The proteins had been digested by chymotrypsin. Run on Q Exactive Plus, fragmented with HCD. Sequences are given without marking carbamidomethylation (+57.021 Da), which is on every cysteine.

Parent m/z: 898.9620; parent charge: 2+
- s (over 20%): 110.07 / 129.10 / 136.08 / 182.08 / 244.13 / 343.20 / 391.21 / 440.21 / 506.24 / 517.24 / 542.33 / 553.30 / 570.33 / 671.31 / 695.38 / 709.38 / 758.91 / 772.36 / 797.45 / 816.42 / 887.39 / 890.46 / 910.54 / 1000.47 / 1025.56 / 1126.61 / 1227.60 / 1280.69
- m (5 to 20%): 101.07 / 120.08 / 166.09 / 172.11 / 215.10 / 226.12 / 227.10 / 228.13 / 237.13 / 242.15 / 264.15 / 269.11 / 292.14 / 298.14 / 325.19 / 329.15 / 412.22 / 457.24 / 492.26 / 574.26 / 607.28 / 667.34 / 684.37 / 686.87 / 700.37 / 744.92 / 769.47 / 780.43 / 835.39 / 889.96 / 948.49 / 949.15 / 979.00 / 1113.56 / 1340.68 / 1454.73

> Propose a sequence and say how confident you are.
KDVNINIIDTPGHVDF, 0.99

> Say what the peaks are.
110.07 imm H, 120.08 imm F, 166.09 y1, 215.10 DV internal, 226.12 b2-H2O, 227.10 b2-NH3, 228.13 NI internal, 237.13 HV internal, 244.13 b2, 292.14 PGH internal, 325.19 b3-H2O, 329.15 DVN internal, 343.20 b3, 391.21 PGHV internal, 440.21 b4-NH3, 457.24 b4, 506.24 PGHVD internal, 517.24 y4, 542.33 a5, 553.30 b5-NH3, 570.33 b5, 574.26 y5, 667.34 b6-NH3, 671.31 y6, 684.37 b6, 700.37 b13-H2O²⁺, 709.38 b13²⁺, 758.91 b14²⁺, 772.36 y7, 780.43 b7-NH3, 797.45 b7, 816.42 b15²⁺, 887.39 y8, 889.96 prec-H2O²⁺, 890.46 prec-H2O²⁺ 13C, 910.54 b8, 1000.47 y9, 1025.56 b9, 1113.56 y10, 1126.61 b10, 1227.60 y11, 1280.69 b12, 1340.68 y12, 1454.73 y13

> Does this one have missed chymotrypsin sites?
Missed cleavages: none.

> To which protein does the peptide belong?
Elongation factor G, mitochondrial (GFM1, Q96RP9), residues 112 to 127.

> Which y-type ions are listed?
y1, y4, y5, y6, y7, y8, y9, y10, y11, y12 and y13.